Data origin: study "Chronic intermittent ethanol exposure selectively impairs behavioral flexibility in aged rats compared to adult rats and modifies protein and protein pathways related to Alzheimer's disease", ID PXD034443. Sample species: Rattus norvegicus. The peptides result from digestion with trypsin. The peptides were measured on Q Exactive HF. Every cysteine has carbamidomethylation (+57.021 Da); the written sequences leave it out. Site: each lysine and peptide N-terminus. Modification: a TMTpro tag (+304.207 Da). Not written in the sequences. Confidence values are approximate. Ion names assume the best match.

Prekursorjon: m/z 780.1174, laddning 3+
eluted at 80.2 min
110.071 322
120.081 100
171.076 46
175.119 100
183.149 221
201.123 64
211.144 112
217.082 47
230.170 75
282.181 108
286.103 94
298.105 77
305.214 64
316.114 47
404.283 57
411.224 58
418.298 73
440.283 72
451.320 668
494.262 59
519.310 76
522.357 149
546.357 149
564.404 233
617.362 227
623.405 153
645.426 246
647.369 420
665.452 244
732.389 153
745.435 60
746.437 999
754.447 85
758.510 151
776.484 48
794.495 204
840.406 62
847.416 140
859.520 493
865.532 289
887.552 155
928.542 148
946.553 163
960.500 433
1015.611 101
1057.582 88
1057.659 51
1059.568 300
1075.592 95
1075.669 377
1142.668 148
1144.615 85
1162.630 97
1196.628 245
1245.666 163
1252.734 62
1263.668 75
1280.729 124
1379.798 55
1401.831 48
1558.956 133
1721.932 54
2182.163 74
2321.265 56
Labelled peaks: 451.320: y1, 564.404: y2, 665.452: y3, 794.495: y4, 865.532: y5, 1075.669: y7, 404.283: b1, 519.310: b2, 647.369: b4, 746.437: b5, 859.520: b6, 946.553: b7, 1075.592: b8, 1162.630: b9, 1263.668: b10, 776.484: y4-H2O, 1057.659: y7-H2O, 928.542: b7-H2O, 1057.582: b8-H2O, 1144.615: b9-H2O, 1245.666: b10-H2O, 183.149: internal-PI-CO, 201.123: internal-IS, 211.144: internal-PI, 217.082: internal-SE, 282.181: internal-PIA, 411.224: internal-PIAE, 305.214: cleaved tag
Match: VDGAVISESTPIAETIK (near certain)
Modified residues: only the fixed ones | Error: +0.7 ppm | Intensity explained: 55% | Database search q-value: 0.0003 | Protein match: Lamina-associated polypeptide 2, isoform beta (Tmpo, Q62733) | Species: Rattus norvegicus | Measured neutral mass: 2337.330 Da